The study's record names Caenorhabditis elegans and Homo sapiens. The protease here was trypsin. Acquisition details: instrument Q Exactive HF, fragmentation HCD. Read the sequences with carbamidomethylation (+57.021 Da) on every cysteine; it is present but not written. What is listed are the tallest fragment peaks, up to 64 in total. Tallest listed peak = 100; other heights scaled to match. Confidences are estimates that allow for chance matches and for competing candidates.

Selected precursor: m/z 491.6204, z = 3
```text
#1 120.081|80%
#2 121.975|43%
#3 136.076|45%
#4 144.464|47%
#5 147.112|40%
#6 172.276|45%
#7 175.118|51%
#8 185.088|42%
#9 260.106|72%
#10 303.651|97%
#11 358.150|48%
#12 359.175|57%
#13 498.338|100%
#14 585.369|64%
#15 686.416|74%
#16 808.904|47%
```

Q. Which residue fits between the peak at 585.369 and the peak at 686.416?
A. The residue matching the gap of 101.047 is threonine (T), residue mass 101.048.

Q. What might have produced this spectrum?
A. MQVTITLTSPIIR
Match confidence: confident, 99%

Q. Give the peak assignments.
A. 175.118 [y1], 260.106 [b2], 359.175 [b3], 498.338 [y4], 585.369 [y5], 686.416 [y6]

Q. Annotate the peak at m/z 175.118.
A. m/z: 175.118 | Ion: y1 | Description: the last residue (R), charge 1+